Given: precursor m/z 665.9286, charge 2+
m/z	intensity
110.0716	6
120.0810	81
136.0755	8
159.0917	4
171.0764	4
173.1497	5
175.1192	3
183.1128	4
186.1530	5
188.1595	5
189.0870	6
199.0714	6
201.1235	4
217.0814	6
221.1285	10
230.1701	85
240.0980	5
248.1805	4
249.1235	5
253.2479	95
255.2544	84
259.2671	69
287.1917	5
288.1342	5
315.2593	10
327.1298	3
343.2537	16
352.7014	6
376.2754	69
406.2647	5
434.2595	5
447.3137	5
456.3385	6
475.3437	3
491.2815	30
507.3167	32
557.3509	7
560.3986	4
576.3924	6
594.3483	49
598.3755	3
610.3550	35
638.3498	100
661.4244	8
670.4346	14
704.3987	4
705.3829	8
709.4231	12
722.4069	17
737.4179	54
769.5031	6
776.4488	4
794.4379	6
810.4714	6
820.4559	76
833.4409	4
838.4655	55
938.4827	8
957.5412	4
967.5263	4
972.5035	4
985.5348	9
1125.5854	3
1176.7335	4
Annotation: 376.2754 [y1]; 661.4244 [y3]; 776.4488 [y4]; 343.2537 [b1]; 456.3385 [b2]; 670.4346 [b4]; 769.5031 [b5]; 315.2593 [a1]; 159.0917 [W immonium]; 230.1701 [whole tag]
Leading candidate: (tmt)-LIVDVWK(tmt) - 90%
PTMs: a TMT 6/10/11-plex tag on the N-terminus and a TMT 6/10/11-plex tag on K7
Elemental formula: C59[13C]8H109N11[15N]2O14
Precursor error: +0.0 ppm
Bond coverage: 6 of 6
Likely interfering peptide: (tmt)-GFGFVTFASEQSMK(tmt) (3+), giving 434.2595 [b2]; 491.2815 [b3]; 507.3167 [y2]; 594.3483 [y3]; 638.3498 [b4]; 722.4069 [y4]; 737.4179 [b5]; 838.4655 [b6]; 938.4827 [y6]; 985.5348 [b7]

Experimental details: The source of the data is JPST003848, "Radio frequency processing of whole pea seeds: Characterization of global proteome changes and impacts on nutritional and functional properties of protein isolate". Sample: Lathyrus oleraceus subsp. oleraceus. Conditions of this sample: material: seed protein isolate. The proteins were cleaved with trypsin. Instrument for these spectra: Q Exactive.